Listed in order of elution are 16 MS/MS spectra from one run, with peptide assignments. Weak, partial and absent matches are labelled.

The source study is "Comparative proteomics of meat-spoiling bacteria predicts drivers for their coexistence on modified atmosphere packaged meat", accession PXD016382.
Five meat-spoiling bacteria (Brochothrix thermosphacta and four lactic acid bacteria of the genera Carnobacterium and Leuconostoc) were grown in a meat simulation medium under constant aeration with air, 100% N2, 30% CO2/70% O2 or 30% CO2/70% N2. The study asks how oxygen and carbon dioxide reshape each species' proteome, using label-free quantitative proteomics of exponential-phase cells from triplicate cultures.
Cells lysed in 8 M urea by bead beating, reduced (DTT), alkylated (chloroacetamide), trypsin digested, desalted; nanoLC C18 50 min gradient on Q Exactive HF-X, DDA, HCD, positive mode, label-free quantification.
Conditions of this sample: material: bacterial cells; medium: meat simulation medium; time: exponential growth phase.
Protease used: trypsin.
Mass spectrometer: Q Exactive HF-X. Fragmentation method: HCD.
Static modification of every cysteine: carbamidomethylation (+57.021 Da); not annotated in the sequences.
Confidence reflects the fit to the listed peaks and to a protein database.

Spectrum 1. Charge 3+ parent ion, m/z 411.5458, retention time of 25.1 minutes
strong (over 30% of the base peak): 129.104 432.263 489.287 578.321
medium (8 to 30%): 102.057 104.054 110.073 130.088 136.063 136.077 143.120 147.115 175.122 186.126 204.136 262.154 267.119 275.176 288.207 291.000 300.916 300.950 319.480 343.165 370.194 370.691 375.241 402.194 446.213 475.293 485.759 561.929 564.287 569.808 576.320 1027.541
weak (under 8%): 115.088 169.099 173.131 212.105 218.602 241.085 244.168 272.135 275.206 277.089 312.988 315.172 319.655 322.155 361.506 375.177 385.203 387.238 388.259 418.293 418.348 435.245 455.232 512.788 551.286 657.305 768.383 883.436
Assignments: 175.122: y1+, 262.154: y2+, 375.241: y3+, 432.263: y4+, 489.287: y5+, 576.320: y6+, 551.286: y11++, 375.177: b3+, 446.213: b4+, 272.135: b5++, 657.305: b6+, 385.203: y8-H2O++, 315.172: internal KDA, 104.054: Imm-M
Best hit: MKDAPNSGGLSR - high
Bonds covered: 10 of 11 | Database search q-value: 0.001 | Neutral mass: 1231.616 Da

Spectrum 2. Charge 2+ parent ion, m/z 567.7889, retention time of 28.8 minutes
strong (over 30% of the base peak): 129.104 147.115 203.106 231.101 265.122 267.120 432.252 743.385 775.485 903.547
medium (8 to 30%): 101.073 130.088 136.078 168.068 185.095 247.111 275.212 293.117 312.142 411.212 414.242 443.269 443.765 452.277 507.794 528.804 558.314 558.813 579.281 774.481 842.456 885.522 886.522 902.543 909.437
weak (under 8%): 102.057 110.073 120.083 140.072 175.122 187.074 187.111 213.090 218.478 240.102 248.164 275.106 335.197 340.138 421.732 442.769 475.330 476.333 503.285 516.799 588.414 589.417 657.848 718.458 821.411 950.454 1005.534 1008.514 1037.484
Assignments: no ion series assigned
Best hit: unknown
Neutral mass: 1133.563 Da

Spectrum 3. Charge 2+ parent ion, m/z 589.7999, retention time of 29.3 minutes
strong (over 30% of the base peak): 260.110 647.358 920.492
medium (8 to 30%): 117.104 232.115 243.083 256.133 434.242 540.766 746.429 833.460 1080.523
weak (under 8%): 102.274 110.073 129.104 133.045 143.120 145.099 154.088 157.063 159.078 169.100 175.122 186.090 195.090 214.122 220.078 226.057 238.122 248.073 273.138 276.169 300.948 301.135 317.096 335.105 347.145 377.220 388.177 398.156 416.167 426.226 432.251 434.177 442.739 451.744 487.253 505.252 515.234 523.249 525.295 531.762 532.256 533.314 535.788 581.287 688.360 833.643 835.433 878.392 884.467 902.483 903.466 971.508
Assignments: no ion series assigned
Best hit: unknown
Neutral mass: 1177.585 Da

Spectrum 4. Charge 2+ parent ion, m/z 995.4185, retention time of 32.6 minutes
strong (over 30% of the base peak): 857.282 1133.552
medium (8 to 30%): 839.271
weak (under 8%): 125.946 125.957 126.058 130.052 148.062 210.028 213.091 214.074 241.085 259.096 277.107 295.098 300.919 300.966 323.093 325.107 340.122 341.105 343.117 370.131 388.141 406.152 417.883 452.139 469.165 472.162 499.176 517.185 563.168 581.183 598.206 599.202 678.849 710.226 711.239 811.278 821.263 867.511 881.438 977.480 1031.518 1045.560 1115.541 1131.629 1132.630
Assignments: no ion series assigned
Best hit: unassigned
Neutral mass: 1988.822 Da

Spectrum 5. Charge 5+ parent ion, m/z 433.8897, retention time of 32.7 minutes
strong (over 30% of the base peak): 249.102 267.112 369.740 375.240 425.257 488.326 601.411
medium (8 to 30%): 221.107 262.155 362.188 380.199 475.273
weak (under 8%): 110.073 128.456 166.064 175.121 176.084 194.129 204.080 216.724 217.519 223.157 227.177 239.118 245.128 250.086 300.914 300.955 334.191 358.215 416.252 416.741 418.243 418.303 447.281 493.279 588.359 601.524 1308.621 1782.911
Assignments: no ion series assigned
Best hit: not identified
Neutral mass: 2164.412 Da

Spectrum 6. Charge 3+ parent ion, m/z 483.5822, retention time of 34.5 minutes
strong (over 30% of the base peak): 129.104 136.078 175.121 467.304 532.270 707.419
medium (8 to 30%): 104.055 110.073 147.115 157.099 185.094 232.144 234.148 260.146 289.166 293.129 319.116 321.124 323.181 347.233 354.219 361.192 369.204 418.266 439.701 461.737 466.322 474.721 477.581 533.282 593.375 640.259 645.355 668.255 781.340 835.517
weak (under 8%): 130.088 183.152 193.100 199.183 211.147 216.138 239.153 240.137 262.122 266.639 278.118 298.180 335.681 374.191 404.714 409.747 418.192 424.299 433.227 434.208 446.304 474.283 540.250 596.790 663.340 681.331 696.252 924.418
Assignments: 175.121: y1+, 232.144: y2+, 335.681: y6++, 540.250: y9++, 596.790: y10++, 239.153: b2-H2O+, 240.137: b2-NH3+, 477.581: prec-H2O+++, 104.055: Imm-M, 110.073: Imm-H, 136.078: Imm-Y
Best hit: QKLMYDHGMIGR - medium
Neutral mass: 1447.725 Da

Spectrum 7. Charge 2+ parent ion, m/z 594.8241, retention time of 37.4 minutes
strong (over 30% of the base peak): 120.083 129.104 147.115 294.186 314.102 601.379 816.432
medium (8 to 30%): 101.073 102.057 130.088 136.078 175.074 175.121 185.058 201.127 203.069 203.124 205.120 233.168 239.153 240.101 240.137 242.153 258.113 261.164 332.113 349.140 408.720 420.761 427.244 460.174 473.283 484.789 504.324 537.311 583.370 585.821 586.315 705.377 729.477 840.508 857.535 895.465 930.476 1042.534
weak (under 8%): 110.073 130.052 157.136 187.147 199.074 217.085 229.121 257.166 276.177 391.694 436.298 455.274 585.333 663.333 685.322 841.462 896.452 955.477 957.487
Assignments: no ion series assigned
Best hit: no reliable match
Neutral mass: 1187.634 Da

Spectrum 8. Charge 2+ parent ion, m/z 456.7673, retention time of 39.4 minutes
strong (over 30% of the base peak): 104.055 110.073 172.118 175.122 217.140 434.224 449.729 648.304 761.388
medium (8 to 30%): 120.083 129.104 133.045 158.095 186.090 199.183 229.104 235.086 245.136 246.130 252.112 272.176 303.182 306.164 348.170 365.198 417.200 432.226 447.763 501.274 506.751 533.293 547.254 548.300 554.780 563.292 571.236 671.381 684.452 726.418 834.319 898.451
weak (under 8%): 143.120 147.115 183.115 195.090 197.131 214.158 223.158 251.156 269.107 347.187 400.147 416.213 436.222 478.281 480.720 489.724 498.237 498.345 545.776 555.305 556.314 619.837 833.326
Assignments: no ion series assigned
Best hit: none found
Neutral mass: 911.520 Da

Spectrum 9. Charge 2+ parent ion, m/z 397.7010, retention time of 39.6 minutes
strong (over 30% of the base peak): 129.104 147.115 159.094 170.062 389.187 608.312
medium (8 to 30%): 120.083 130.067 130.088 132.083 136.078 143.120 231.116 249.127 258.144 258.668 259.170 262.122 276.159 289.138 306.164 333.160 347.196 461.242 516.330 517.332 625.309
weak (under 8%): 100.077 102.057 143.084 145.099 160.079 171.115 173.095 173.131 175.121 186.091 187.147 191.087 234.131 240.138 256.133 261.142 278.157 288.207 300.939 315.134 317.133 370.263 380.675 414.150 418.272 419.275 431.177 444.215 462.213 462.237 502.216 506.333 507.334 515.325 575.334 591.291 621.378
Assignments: no ion series assigned
Best hit: unknown
Neutral mass: 793.387 Da

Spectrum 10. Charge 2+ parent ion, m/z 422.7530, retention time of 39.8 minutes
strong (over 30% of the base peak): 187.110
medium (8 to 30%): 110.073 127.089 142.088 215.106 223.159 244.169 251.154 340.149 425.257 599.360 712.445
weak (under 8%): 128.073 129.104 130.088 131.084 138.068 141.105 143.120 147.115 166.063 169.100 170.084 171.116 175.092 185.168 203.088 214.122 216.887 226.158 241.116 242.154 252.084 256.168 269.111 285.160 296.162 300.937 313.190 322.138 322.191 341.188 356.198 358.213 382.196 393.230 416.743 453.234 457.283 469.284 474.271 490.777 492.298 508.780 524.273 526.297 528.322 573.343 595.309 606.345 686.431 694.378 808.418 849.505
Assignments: 474.271: y4+, 573.343: y5+, 686.431: y6+, 131.084: a2+, 244.169: a3+
Best hit: SALVEGLR - low; alternatively MLQLNPK via the M+1 peak - very low; alternatively MAIQRPK via the M+1 peak - very low
Another sequence also explains some of the peaks.
Neutral mass: 843.491 Da

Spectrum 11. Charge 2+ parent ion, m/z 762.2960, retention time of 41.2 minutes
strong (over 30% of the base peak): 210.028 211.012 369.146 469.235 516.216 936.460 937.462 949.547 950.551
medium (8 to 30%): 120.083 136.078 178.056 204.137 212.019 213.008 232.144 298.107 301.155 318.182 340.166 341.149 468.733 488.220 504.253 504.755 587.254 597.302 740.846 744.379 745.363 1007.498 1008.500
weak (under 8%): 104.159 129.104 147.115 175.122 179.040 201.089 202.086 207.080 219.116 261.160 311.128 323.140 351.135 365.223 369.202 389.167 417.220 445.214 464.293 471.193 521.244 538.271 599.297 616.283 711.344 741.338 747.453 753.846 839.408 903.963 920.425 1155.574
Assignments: no ion series assigned
Best hit: no peptide assigned
Neutral mass: 1522.577 Da

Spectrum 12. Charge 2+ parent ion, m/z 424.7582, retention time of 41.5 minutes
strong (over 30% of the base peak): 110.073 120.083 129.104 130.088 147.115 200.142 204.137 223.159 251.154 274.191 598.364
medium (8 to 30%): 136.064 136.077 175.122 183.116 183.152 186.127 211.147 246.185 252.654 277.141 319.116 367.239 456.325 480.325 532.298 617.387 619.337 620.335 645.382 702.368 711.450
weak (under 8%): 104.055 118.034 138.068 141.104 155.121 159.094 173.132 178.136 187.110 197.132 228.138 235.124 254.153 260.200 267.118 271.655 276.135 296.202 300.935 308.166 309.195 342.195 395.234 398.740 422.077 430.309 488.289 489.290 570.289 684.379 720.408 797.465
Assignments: no ion series assigned
Best hit: no reliable match
Neutral mass: 847.502 Da

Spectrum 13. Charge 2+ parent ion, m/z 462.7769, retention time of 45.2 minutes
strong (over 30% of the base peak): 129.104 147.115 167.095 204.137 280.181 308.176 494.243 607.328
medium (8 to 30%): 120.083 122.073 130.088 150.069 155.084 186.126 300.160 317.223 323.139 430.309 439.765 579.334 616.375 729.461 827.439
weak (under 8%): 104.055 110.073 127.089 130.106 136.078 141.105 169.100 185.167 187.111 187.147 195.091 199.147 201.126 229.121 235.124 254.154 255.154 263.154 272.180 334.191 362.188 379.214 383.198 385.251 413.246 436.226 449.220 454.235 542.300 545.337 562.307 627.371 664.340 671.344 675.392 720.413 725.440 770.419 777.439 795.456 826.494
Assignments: no ion series assigned
Best hit: no reliable match
Neutral mass: 923.539 Da

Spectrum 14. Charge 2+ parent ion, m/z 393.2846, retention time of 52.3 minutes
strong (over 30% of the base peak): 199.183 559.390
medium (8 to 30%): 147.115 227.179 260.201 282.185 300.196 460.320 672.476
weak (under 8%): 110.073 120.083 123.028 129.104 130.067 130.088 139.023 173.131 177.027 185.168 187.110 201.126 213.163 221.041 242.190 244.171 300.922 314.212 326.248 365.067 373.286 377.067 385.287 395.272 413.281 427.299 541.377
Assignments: 147.115: y1+, 260.201: y2+, 373.286: y3+, 460.320: y4+, 559.390: y5+, 672.476: y6+, 227.179: b2+, 326.248: b3+, 413.281: b4+, 129.104: y1-H2O+, 130.088: y1-NH3+, 242.190: y2-H2O+, 541.377: y5-H2O+, 395.272: b4-H2O+, 199.183: a2+, 385.287: a4+, 173.131: internal SL-CO, 185.168: internal IV-CO, 187.110: internal VS, 201.126: internal SL, 213.163: internal IV, 282.185: internal IVS-H2O, 300.196: internal IVS, 314.212: internal SLL
Best hit: LIVSLLK - fairly high
Bonds covered: 6 of 6 | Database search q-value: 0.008 | Neutral mass: 784.555 Da

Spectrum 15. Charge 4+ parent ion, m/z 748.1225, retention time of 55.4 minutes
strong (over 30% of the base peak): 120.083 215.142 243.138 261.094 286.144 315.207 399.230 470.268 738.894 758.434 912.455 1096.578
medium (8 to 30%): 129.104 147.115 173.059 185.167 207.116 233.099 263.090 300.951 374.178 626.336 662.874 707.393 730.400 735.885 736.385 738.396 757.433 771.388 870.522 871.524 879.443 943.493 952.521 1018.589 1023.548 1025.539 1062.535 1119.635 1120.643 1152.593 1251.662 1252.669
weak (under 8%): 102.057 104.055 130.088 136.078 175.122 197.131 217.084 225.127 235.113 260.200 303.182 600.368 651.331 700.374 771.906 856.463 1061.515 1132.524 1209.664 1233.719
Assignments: no ion series assigned
Best hit: no peptide assigned
Neutral mass: 2988.461 Da

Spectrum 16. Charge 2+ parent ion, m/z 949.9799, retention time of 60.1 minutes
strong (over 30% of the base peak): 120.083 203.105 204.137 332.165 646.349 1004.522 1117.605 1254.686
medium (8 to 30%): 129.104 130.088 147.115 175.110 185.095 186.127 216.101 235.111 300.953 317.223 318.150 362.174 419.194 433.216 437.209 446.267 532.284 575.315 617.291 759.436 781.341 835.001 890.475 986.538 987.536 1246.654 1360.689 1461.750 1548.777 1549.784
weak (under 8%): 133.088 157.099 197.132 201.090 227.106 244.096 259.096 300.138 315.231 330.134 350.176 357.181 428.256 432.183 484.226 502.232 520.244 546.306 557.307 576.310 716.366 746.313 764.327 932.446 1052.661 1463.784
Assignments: no ion series assigned
Best hit: none found
Neutral mass: 1897.945 Da